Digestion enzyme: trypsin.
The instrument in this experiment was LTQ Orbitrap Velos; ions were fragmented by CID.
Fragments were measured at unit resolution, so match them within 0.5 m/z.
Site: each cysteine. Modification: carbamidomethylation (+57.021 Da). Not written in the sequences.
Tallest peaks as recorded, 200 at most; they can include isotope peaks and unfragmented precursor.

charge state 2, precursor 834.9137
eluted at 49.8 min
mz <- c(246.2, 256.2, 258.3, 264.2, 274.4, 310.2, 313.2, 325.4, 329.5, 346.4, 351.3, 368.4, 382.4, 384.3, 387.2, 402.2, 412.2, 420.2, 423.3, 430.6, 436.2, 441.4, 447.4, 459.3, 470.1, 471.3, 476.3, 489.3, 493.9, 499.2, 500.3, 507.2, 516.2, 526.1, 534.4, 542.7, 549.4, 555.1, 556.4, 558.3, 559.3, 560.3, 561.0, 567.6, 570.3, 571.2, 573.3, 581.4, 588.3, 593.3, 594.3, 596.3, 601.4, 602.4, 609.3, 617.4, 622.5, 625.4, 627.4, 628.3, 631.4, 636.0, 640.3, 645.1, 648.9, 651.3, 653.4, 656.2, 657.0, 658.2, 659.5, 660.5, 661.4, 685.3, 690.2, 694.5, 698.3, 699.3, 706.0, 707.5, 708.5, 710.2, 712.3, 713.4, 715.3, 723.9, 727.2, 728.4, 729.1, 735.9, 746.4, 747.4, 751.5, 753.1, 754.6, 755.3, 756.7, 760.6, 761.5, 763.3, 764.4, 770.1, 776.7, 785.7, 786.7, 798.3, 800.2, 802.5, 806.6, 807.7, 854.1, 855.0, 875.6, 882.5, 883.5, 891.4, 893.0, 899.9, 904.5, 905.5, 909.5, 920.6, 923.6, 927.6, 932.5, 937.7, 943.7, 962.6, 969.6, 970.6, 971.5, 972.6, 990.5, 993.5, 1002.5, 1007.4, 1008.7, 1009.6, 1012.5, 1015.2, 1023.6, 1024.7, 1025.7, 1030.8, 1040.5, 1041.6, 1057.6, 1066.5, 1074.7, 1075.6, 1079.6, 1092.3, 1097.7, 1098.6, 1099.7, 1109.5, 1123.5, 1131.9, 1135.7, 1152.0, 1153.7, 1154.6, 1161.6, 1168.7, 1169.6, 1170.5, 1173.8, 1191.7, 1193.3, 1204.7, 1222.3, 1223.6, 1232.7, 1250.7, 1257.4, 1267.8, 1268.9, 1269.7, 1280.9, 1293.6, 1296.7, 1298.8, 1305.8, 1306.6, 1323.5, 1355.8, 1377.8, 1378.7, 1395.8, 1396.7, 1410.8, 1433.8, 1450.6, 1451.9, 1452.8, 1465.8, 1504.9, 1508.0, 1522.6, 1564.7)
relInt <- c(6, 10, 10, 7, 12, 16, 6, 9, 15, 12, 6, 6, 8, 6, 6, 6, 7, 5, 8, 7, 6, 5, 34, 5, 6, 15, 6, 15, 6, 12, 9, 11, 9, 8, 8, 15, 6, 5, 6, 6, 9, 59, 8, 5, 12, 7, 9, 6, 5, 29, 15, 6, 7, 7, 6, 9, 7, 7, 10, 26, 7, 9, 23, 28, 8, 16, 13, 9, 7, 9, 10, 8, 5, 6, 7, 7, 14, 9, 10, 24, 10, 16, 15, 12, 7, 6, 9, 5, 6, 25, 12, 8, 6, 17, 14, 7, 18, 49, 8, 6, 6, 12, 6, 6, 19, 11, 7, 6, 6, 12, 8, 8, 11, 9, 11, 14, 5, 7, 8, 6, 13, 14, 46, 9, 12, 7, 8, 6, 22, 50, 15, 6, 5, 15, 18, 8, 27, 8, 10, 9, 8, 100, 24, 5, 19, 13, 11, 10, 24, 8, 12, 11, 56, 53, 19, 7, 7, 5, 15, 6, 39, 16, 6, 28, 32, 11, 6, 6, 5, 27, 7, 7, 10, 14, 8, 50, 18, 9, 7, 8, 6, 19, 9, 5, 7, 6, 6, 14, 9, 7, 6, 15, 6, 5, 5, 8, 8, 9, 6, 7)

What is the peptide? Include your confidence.
#1 CLQNETYTVLTQAK (99%)

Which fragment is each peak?
y9 = 1024.7, y5 = 560.3, y11 = 1267.8, y7 = 760.6, y8 = 923.6, y10 = 1153.7, y4 = 447.4, b10-H2O = 1204.7, b5-NH3 = 628.3, y9+i = 1025.7, y11+i = 1268.9, y10+i = 1154.6, b12-H2O = 1433.8, b8-NH3 = 993.5, y10-H2O = 1135.7, y12-NH3 = 1378.7, y11-NH3 = 1250.7, b7 = 909.5, y3 = 346.4, b6 = 746.4, b2-H2O = 256.2, y6 = 659.5, b5-H2O = 627.4, b11-H2O = 1305.8, b4 = 516.2, a5 = 617.4, y12 = 1395.8, y7+i = 761.5, b9 = 1109.5, y12+i = 1396.7, b3 = 402.2, a2 = 246.2, y12-H2O = 1377.8, b3-H2O = 384.3, b11-H2O+i = 1306.6, b12+i = 1452.8, b12 = 1451.9

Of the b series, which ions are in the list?
b3, b4, b6, b7, b9 and b12.

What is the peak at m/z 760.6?
At m/z 760.6: y7, corresponding to the last 7 residues (TVLTQAK), charge 1+.

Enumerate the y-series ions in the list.
y3, y4, y5, y6, y7, y8, y9, y10, y11 and y12.

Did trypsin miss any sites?
No missed cleavages.